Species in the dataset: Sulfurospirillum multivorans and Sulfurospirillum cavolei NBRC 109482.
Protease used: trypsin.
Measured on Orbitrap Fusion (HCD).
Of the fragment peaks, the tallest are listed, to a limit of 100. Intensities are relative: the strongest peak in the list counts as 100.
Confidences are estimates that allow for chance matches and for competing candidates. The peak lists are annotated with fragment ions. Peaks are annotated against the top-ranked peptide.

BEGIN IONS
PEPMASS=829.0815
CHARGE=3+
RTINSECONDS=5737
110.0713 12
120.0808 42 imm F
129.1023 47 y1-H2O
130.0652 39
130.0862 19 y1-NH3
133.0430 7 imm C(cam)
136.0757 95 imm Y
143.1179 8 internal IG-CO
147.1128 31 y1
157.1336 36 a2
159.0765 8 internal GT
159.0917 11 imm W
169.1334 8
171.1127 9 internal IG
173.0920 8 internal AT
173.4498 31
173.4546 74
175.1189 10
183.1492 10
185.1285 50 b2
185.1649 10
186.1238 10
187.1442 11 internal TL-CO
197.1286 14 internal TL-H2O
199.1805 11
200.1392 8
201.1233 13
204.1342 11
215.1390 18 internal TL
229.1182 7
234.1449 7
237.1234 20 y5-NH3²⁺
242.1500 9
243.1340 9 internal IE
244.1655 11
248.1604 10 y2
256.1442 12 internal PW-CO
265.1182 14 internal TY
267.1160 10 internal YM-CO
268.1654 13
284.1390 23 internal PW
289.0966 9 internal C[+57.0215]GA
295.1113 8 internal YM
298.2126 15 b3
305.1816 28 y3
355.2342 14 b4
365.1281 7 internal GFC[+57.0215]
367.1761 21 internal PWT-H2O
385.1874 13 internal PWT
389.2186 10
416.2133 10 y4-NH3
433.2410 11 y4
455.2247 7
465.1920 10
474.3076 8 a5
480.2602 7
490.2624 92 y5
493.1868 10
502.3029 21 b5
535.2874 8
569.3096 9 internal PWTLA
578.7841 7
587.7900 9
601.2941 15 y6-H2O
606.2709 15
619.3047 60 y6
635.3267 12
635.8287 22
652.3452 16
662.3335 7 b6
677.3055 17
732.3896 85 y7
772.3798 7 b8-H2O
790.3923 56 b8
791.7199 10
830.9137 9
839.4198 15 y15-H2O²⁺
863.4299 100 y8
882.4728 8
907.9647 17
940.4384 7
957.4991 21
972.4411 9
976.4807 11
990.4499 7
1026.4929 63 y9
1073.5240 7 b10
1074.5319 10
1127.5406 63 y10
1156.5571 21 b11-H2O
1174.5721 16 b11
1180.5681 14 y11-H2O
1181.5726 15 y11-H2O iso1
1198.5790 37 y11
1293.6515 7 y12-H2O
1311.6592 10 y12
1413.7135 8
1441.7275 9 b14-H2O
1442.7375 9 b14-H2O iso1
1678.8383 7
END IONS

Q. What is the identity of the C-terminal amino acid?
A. The residue is lysine (K).

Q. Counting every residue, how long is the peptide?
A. 23 residues long.

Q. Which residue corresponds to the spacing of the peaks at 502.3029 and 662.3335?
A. A difference of 160.0306 is observed; it matches cysteine (C) with carbamidomethylation, residue mass 160.0306.

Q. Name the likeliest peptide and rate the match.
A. ALIGFC[+57.0215]GAPWTLATYMIEGQGTK
Estimated confidence: very strong
Competing matches: n/a

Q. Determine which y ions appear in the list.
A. y1, y2, y3, y4, y5, y6, y7, y8, y9, y10, y11 and y12.

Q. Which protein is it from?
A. Uroporphyrinogen decarboxylase (hemE, A0A2D3WD08, Sulfurospirillum cavolei), residues 134 to 156 (shared; other genes: 1).